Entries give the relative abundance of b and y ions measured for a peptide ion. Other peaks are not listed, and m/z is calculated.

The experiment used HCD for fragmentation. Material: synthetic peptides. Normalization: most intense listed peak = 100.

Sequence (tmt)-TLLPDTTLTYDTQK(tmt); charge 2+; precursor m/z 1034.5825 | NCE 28
331.218 / 11% [b1],
376.276 / 12% [y1],
444.302 / 32% [b2],
504.334 / 3% [y2],
557.386 / 100% [b3],
605.382 / 22% [y3],
720.409 / 4% [y4],
756.393 / 5% [y11(2+)],
769.466 / 28% [b5],
870.513 / 3% [b6],
883.472 / 5% [y5],
971.561 / 2% [b7],
984.520 / 7% [y6],
1084.645 / 2% [b8],
1097.604 / 2% [y7],
1198.652 / 3% [y8],
1299.699 / 14% [y9],
1463.783 / 11% [b11],
1511.779 / 39% [y11],
1624.863 / 4% [y12]

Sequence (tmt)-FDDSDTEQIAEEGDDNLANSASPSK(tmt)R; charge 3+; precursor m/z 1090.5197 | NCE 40
175.119 / 32% [y1],
266.692 / 1% [y2(2+)],
358.734 / 9% [y4(2+)],
377.239 / 18% [b1],
402.250 / 7% [y5(2+)],
437.769 / 3% [y6(2+)],
481.285 / 5% [y7(2+)],
492.266 / 45% [b2],
532.377 / 4% [y2],
538.307 / 5% [y8(2+)],
573.825 / 4% [y9(2+)],
607.292 / 82% [b3],
619.409 / 3% [y3],
630.367 / 6% [y10(2+)],
687.389 / 9% [y11(2+)],
694.325 / 21% [b4],
716.462 / 27% [y4],
744.902 / 6% [y12(2+)],
803.494 / 16% [y5],
809.352 / 100% [b5],
874.531 / 15% [y6],
895.448 / 2% [y15(2+)],
910.399 / 41% [b6],
961.563 / 17% [y7],
1039.442 / 60% [b7],
1075.606 / 23% [y8],
1146.643 / 27% [y9],
1167.500 / 70% [b8],
1259.727 / 6% [y10],
1280.584 / 15% [b9],
1351.621 / 9% [b10],
1373.770 / 11% [y11],
1480.664 / 5% [b11],
1488.797 / 6% [y12],
1660.845 / 4% [y14],
1789.888 / 2% [y15]

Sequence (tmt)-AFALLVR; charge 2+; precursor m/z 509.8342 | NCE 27
175.119 / 100% [y1],
274.187 / 4% [y2],
301.207 / 19% [b1],
448.276 / 6% [b2],
519.313 / 12% [b3],
571.393 / 6% [y5],
632.397 / 29% [b4],
718.461 / 12% [y6],
745.481 / 48% [b5],
844.549 / 33% [b6]

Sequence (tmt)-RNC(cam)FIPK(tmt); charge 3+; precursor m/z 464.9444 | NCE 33
193.639 / 2% [b1(2+)],
237.168 / 19% [y2(2+)],
250.661 / 6% [b2(2+)],
330.676 / 7% [b3(2+)],
376.276 / 19% [y1],
386.271 / 1% [b1],
404.210 / 30% [b4(2+)],
447.259 / 16% [y5(2+)],
460.752 / 29% [b5(2+)],
473.328 / 100% [y2],
500.314 / 3% [b2],
509.279 / 2% [b6(2+)],
586.413 / 4% [y3],
733.481 / 2% [y4],
807.413 / 6% [b4],
893.512 / 2% [y5],
920.497 / 5% [b5]

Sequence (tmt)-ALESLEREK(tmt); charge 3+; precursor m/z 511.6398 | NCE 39
301.207 / 40% [b1],
331.213 / 62% [y3(2+)],
376.276 / 69% [y1],
395.735 / 8% [y4(2+)],
414.291 / 39% [b2],
452.277 / 6% [y5(2+)],
495.793 / 95% [y6(2+)],
505.318 / 80% [y2],
514.801 / 29% [b7(2+)],
543.334 / 85% [b3],
560.314 / 13% [y7(2+)],
579.322 / 10% [b8(2+)],
616.856 / 34% [y8(2+)],
630.366 / 100% [b4],
661.419 / 3% [y3],
743.450 / 31% [b5],
872.493 / 20% [b6],
990.578 / 4% [y6]

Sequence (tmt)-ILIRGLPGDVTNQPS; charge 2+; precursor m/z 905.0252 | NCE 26
203.103 / 18% [y2],
331.161 / 2% [y3],
343.254 / 3% [b1],
445.204 / 1% [y4],
456.338 / 1% [b2],
546.252 / 1% [y5],
569.422 / 1% [b3],
582.869 / 18% [b9(2+)],
632.403 / 2% [b10(2+)],
645.320 / 3% [y6],
682.927 / 2% [b11(2+)],
725.523 / 2% [b4],
739.948 / 8% [b12(2+)],
803.978 / 100% [b13(2+)],
852.504 / 5% [b14(2+)],
895.629 / 14% [b6],
914.421 / 10% [y9],
1164.730 / 4% [b9],
1263.799 / 2% [b10],
1364.846 / 2% [b11],
1478.889 / 2% [b12],
1606.948 / 3% [b13]

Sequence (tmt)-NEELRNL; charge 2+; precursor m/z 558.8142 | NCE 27
132.102 / 4% [y1],
246.145 / 12% [y2],
344.213 / 7% [b1],
402.246 / 8% [y3],
436.245 / 66% [b5(2+)],
473.256 / 21% [b2],
493.267 / 42% [b6(2+)],
515.330 / 85% [y4],
602.298 / 100% [b3],
644.373 / 15% [y5],
715.382 / 17% [b4]

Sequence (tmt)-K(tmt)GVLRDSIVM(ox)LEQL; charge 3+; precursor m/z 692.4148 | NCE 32
132.102 / 17% [y1],
260.160 / 30% [y2],
294.218 / 4% [b1(2+)],
322.728 / 1% [b2(2+)],
372.263 / 3% [b3(2+)],
389.203 / 4% [y3],
506.855 / 3% [b5(2+)],
564.369 / 30% [b6(2+)],
587.428 / 4% [b1],
607.885 / 14% [b7(2+)],
664.427 / 36% [b8(2+)],
713.961 / 65% [b9(2+)],
787.479 / 100% [b10(2+)],
844.021 / 30% [b11(2+)],
908.542 / 81% [b12(2+)],
972.571 / 10% [b13(2+)]

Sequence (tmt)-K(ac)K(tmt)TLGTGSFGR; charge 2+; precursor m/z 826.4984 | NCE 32
175.119 / 94% [y1],
232.140 / 21% [y2],
379.209 / 27% [y3],
400.276 / 100% [b1],
466.241 / 11% [y4],
514.847 / 21% [b5(2+)],
523.262 / 36% [y5],
565.371 / 34% [b6(2+)],
593.882 / 28% [b7(2+)],
624.310 / 22% [y6],
626.864 / 42% [y10(2+)],
637.398 / 76% [b8(2+)],
681.331 / 60% [y7],
710.932 / 44% [b9(2+)],
739.443 / 62% [b10(2+)],
757.534 / 60% [b2],
858.581 / 40% [b3],
895.463 / 63% [y9],
971.665 / 25% [b4],
1028.687 / 14% [b5],
1129.734 / 9% [b6],
1252.721 / 49% [y10],
1477.878 / 53% [b10]

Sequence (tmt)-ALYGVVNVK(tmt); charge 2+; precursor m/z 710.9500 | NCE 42
301.207 / 100% [b1],
376.276 / 80% [y1],
414.291 / 69% [b2],
475.344 / 18% [y2],
577.355 / 30% [b3],
589.387 / 27% [y3],
634.376 / 61% [b4],
688.456 / 25% [y4],
733.445 / 41% [b5],
787.524 / 4% [y5],
832.513 / 19% [b6],
844.545 / 17% [y6],
946.556 / 20% [b7],
1007.609 / 9% [y7],
1045.624 / 5% [b8],
1120.693 / 3% [y8]

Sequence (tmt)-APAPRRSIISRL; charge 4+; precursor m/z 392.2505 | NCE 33
132.102 / 1% [y1],
293.522 / 9% [b6(3+)],
301.207 / 100% [b1],
322.533 / 4% [b7(3+)],
360.228 / 4% [b8(3+)],
361.729 / 2% [b5(2+)],
366.568 / 2% [y9(3+)],
375.235 / 33% [y3],
397.922 / 2% [b9(3+)],
398.260 / 2% [b2],
422.598 / 14% [y11(3+)],
422.772 / 2% [y7(2+)],
426.933 / 4% [b10(3+)],
469.297 / 11% [b3],
483.296 / 3% [b7(2+)],
488.319 / 20% [y4],
549.349 / 1% [y9(2+)],
601.403 / 3% [y5],
633.394 / 3% [y11(2+)],
688.435 / 2% [y6]

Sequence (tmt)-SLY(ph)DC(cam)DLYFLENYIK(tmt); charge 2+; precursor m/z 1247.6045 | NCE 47
317.202 / 100% [b1],
376.276 / 64% [y1],
430.286 / 53% [b2],
489.360 / 22% [y2],
652.423 / 10% [y3],
673.316 / 25% [b3],
766.466 / 4% [y4],
788.343 / 45% [b4],
948.374 / 8% [b5],
1063.401 / 69% [b6],
1176.485 / 11% [b7],
1339.548 / 4% [b8]

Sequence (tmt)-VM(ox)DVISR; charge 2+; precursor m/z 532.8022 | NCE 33
175.119 / 49% [y1],
262.151 / 5% [y2],
329.239 / 18% [b1],
375.235 / 4% [y3],
474.303 / 100% [y4],
476.274 / 3% [b2],
589.330 / 4% [y5],
591.301 / 46% [b3],
690.369 / 16% [b4],
736.366 / 6% [y6],
803.453 / 14% [b5],
890.485 / 9% [b6]

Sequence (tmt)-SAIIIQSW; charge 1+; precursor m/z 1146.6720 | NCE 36
205.097 / 1% [y1],
292.129 / 1% [y2],
317.202 / 13% [b1],
388.239 / 59% [b2],
501.323 / 100% [b3],
614.407 / 69% [b4],
727.492 / 19% [b5],
855.550 / 7% [b6],
942.582 / 1% [b7]